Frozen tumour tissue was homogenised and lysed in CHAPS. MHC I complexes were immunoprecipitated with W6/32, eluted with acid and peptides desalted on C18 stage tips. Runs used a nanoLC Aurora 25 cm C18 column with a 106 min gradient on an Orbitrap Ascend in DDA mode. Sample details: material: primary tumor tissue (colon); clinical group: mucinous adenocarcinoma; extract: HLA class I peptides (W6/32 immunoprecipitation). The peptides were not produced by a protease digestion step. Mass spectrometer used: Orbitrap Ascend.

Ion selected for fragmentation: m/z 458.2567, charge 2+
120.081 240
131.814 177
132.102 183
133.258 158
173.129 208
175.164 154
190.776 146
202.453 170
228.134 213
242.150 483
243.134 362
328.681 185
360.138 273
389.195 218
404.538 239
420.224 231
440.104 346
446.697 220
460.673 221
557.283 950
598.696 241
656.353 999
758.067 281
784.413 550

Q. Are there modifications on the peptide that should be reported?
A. No, none to report.

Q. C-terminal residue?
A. L/I, that is, leucine or isoleucine.

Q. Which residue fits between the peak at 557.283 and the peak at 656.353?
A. Difference 99.070, in line with valine (V) (residue mass 99.068).

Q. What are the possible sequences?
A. HPPGPAVQL
Assignment confidence: 0.98
Also possible: n/a

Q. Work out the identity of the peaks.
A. 656.353 b7, 557.283 b6, 784.413 b8, 242.150 y2-H2O, 243.134 y2-NH3, 420.224 internal PPGPA, 389.195 b4, 228.134 internal VQ, 328.681 b7++, 132.102 y1

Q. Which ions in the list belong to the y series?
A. y1.

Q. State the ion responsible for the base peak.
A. The m/z 656.353 peak is b7, meaning the first 7 residues (HPPGPAV), charge 1+.

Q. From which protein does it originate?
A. Ribosomal RNA processing protein 1 homolog B (RRP1B, Q14684), residues 666 to 674.